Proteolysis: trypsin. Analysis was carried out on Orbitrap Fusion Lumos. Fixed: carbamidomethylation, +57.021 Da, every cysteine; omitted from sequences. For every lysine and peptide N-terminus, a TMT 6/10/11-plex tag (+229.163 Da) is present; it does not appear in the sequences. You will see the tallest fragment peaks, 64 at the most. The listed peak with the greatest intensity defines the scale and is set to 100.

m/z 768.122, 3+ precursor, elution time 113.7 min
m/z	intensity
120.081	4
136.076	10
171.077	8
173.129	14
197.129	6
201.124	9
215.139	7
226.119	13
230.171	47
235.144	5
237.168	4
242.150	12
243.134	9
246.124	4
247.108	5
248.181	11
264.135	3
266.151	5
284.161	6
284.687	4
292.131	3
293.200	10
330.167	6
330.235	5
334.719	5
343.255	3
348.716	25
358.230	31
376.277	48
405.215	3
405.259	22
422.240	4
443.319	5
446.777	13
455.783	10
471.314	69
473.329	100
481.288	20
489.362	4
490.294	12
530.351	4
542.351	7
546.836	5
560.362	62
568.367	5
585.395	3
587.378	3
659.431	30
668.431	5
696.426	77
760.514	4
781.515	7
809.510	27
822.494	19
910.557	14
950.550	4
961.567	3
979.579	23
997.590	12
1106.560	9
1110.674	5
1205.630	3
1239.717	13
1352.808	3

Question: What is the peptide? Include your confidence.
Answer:
  QLPQLTSLELQYVSPK [firm, 99%]

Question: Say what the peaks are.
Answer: 136.076 -> Imm-Y, 173.129 -> SL-CO internal, 197.129 -> LT-H2O internal, 201.124 -> SL internal, 215.139 -> LT internal, 226.119 -> PQ internal, 230.171 -> whole tag, 237.168 -> y2^2+, 242.150 -> QL internal, 243.134 -> LE internal, 264.135 -> QY-CO internal, 266.151 -> VSP-H2O internal, 284.161 -> VSP internal, 292.131 -> QY internal, 330.167 -> SLE internal, 330.235 -> a1, 358.230 -> b1, 376.277 -> y1, 405.215 -> LQY internal, 443.319 -> a2, 471.314 -> b2, 473.329 -> y2, 542.351 -> y3-H2O, 560.362 -> y3, 568.367 -> b3, 659.431 -> y4, 668.431 -> a4, 696.426 -> b4, 781.515 -> a5, 809.510 -> b5, 822.494 -> y5, 910.557 -> b6, 950.550 -> y6, 979.579 -> b7-H2O, 997.590 -> b7, 1110.674 -> b8, 1239.717 -> b9, 1352.808 -> b10

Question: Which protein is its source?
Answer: Serine/threonine-protein kinase mTOR (Mtor, Q9JLN9), residues 2114 to 2129.

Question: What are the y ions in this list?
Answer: y1, y2, y3, y4, y5 and y6.

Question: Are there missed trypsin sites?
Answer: No.